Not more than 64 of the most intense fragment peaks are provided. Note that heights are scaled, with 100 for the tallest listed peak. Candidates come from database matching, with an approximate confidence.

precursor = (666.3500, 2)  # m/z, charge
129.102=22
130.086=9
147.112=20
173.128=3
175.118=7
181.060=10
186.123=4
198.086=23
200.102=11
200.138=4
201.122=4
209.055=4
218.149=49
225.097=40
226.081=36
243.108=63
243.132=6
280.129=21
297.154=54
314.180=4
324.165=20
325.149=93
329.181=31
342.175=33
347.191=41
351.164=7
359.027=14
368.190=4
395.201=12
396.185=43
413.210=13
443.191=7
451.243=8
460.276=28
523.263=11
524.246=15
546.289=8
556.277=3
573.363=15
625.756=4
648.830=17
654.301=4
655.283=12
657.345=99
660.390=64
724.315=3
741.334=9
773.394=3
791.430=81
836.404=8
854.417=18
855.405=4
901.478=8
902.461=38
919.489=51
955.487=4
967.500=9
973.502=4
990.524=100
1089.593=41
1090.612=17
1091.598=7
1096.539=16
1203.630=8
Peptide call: QNVAQMSLIEAK (0.99)
Modifications: none
Theoretical neutral mass: 1330.6915 Da
Precursor mass error: -4.5 ppm
Protein's organism: Homo sapiens
Precursor neutral mass: 1330.685 Da
Order not fixed by the main ion series: none
Assignments: 990.524 y9 | 657.345 precursor-H2O++ | 325.149 b3-NH3 | 791.430 y7 | 660.390 y6 | 243.108 b2 | 919.489 y8 | 218.149 y2 | 396.185 b4-NH3 | 347.191 y3 | 1089.593 y10 | 225.097 b2-H2O | 902.461 y8-NH3 | 226.081 b2-NH3 | 342.175 b3 | 329.181 y3-H2O | 460.276 y4 | 129.102 y1-H2O | 324.165 b3-H2O | 147.112 y1 | 854.417 b8-H2O | 1096.539 b10-H2O | 573.363 y5 | 524.246 b5-NH3 | 413.210 b4 | 655.283 b6-NH3 | 395.201 b4-H2O | 200.102 int. AQ | 523.263 b5-H2O | 741.334 b7-H2O | 130.086 y1-NH3 | 967.500 b9-H2O | 451.243 y8-H2O++ | 901.478 y8-H2O | 1203.630 y11 | 243.132 int. IE | 973.502 y9-NH3 | 654.301 b6-H2O | 200.138 y2-H2O | 855.405 b8-NH3 | 201.122 y2-NH3 | 314.180 a3

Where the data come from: The biological source of the sample is Homo sapiens. Note that fragmentation was by HCD.